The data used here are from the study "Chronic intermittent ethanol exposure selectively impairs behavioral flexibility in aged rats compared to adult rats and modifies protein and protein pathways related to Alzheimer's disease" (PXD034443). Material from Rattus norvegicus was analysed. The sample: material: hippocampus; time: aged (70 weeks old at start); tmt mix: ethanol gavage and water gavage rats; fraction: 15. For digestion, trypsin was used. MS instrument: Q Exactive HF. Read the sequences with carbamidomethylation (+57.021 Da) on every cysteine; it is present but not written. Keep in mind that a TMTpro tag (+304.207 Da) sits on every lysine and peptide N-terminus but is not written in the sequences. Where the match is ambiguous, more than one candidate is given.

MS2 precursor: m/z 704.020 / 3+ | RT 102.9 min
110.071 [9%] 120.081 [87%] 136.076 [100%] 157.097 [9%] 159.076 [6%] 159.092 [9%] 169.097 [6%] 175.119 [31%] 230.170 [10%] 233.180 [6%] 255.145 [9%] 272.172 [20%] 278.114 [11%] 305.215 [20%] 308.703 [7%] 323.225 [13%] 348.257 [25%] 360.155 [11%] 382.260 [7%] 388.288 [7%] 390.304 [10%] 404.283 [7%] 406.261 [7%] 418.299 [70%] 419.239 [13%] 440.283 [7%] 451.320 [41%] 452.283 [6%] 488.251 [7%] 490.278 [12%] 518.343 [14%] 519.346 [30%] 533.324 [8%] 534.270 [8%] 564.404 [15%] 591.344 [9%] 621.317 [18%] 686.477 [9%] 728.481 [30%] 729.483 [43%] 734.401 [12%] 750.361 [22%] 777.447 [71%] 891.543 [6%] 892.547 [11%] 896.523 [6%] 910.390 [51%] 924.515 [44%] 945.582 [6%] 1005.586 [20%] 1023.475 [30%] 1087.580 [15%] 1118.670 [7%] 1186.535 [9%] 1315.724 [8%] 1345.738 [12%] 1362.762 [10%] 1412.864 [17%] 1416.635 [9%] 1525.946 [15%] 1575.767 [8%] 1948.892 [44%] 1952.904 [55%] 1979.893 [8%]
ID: IPFDFYLCEMAFPR, probability 0.99
Modified residues: only the fixed ones | Elemental formula: C94[13C]7H145N19[15N]2O24S2 | Theoretical neutral mass: 2109.0388 Da | Share of listed intensity explained: 51% | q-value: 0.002
Labelled peaks:
136.076,immonium Y
120.081,immonium F
777.447,b4
418.299,b1
910.390,y7
924.515,b5
175.119,y1
1023.475,y8
750.361,y6
305.215,tag ion
272.172,y2
621.317,y5
1087.580,b6
419.239,y3
490.278,y4
360.155,PFD internal
390.304,a1
255.145,y2-17
1186.535,y9
896.523,a5